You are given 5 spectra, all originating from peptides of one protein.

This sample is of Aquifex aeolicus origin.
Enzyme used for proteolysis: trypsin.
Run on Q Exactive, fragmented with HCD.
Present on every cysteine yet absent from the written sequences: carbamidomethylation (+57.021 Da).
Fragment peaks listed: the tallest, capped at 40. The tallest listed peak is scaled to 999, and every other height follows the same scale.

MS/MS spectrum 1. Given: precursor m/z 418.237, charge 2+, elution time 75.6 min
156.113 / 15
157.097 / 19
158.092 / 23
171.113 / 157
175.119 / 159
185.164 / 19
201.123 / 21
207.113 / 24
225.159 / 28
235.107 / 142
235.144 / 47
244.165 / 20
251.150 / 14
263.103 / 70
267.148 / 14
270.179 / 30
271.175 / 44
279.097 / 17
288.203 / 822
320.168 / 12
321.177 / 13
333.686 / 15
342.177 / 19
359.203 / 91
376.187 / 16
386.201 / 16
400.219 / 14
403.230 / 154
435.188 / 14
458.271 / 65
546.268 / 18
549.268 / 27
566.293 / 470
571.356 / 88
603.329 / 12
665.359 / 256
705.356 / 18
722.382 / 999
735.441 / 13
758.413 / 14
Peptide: LGVYDLR
Assignment confidence: 0.99
Peaks accounted for:
y(1)	175.119
y(2)	288.203
y(3)	403.230
y(4)	566.293
y(5)	665.359
y(6)	722.382
b(2)	171.113
b(3)	270.179
y(1)-17	158.092
y(2)-17	271.175
y(3)-17	386.201
y(4)-17	549.268
y(6)-17	705.356
int. GV	157.097
int. YD	279.097
int. GVYD	435.188
Another precursor seems to contribute: DFLVPSR (2+), giving b(2) 263.103, y(3) 359.203, b(3) 376.187, y(4) 458.271, y(5) 571.356

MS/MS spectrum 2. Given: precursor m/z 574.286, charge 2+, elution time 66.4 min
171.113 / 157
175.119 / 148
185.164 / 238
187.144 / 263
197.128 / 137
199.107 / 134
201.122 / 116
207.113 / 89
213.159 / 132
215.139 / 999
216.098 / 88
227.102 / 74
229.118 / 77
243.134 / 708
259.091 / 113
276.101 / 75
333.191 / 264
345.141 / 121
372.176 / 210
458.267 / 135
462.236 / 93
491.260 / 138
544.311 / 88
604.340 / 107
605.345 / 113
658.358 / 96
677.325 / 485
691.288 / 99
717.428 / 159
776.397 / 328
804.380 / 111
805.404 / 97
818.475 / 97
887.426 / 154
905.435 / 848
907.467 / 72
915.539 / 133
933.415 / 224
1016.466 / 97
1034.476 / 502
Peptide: IEEVSQEWK
Assignment confidence: 0.99
Peaks accounted for:
y(2)	333.191
y(3)	462.236
y(5)	677.325
y(6)	776.397
y(7)	905.435
y(8)	1034.476
b(2)	243.134
b(3)	372.176
y(7)-18	887.426
y(8)-18	1016.466
a(2)	215.139
int. EV-28	201.122
int. SQ	216.098
int. EV	229.118
int. EE	259.091
int. SQE	345.141

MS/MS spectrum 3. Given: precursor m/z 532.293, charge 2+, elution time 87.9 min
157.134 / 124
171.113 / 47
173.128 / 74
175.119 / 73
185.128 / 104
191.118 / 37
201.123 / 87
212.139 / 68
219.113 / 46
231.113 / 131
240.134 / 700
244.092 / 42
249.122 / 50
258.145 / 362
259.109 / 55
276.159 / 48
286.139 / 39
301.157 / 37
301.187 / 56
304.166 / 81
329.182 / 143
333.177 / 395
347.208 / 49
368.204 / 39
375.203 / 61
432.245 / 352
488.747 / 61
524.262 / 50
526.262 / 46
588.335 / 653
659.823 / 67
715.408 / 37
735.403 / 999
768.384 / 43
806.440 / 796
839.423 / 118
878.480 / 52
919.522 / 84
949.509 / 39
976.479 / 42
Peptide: GSLAFGVVGEK
Assignment confidence: 0.99
Peaks accounted for:
y(2)	276.159
y(3)	333.177
y(4)	432.245
y(6)	588.335
y(7)	735.403
y(7)(2+)	368.204
y(8)	806.440
y(9)	919.522
b(3)	258.145
b(4)	329.182
b(3)-18	240.134
a(4)	301.187
int. LA-28	157.134
int. SL-28	173.128
int. LA	185.128
int. AF-28	191.118
int. SL	201.123
int. AF	219.113
int. VGE	286.139
int. FGV	304.166
int. AFGV	375.203

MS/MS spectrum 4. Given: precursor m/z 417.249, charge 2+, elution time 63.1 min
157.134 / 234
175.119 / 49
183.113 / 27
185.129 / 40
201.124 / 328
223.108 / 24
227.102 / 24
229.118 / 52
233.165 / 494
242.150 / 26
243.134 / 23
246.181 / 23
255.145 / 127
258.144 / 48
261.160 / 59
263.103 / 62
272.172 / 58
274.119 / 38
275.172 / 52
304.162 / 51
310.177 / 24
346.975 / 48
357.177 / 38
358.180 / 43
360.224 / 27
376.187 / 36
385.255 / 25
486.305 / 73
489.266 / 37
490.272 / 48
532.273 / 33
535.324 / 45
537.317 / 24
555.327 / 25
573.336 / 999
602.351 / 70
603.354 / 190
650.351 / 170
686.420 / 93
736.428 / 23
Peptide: FISTLPR
Assignment confidence: 0.99
Peaks accounted for:
y(1)	175.119
y(2)	272.172
y(3)	385.255
y(4)	486.305
y(5)	573.336
y(6)	686.420
b(2)	261.160
y(2)-17	255.145
y(5)-18	555.327
a(2)	233.165
int. IS-18	183.113
int. IS	201.124

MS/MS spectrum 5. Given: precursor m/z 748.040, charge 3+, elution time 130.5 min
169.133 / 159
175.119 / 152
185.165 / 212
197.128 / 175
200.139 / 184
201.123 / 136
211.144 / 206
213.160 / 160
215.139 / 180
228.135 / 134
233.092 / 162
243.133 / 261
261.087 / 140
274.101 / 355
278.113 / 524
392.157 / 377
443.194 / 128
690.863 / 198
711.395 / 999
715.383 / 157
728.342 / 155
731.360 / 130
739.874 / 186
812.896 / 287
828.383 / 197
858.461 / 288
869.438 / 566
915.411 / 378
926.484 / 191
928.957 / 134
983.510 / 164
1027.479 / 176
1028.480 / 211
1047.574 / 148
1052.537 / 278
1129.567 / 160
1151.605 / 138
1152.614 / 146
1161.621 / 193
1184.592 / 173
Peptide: YNNILEQSEVGHFPPWVGR
Assignment confidence: 0.99
Peaks accounted for:
y(1)	175.119
y(6)	711.395
y(7)	858.461
y(9)	1052.537
y(10)	1151.605
y(14)(2+)	812.896
y(15)(2+)	869.438
b(2)	278.113
b(3)	392.157
b(2)-17	261.087
int. NI-28	200.139
int. LE-28	215.139
int. NI	228.135
int. LE	243.133
y(10) M+1	1152.614

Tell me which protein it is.
ATPase dynein-related AAA domain-containing protein (aq_2011, O67811).

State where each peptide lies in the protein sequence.
GSLAFGVVGEK (141-151), LGVYDLR (281-287), IEEVSQEWK (434-442), FISTLPR (494-500), YNNILEQSEVGHFPPWVGR (587-605).

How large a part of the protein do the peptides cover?
6%, that is 53 of 938 residues.